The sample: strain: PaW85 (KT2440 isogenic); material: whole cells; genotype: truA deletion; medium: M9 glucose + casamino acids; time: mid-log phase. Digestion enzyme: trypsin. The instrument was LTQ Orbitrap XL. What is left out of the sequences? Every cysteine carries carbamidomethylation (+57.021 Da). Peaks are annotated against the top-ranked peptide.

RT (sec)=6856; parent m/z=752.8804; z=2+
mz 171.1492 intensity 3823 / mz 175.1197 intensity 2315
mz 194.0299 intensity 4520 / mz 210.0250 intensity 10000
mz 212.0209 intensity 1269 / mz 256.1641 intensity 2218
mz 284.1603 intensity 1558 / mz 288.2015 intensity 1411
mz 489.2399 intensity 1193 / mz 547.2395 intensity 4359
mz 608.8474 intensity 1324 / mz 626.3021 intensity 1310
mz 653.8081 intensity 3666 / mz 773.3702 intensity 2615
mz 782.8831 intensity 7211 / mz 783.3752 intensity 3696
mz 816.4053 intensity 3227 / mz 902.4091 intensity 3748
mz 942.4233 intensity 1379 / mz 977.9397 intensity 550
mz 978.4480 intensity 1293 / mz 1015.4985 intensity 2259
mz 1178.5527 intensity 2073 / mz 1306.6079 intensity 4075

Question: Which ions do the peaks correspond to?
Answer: a2 at 171.1492, y1 at 175.1197, b3 at 256.1641, y5 at 489.2399, y6 at 626.3021, y12^2 at 653.8081, y7 at 773.3702, y8 at 902.4091, y9 at 1015.4985, y10 at 1178.5527, y12 at 1306.6079

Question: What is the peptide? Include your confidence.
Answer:
#1 VVGAYLEFHGEGAR [very high]

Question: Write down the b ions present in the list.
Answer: b3.

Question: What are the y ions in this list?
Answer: y1, y5, y6, y7, y8, y9, y10 and y12.

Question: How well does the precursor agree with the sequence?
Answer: Calculated m/z: 752.8808; error: -0.5 ppm.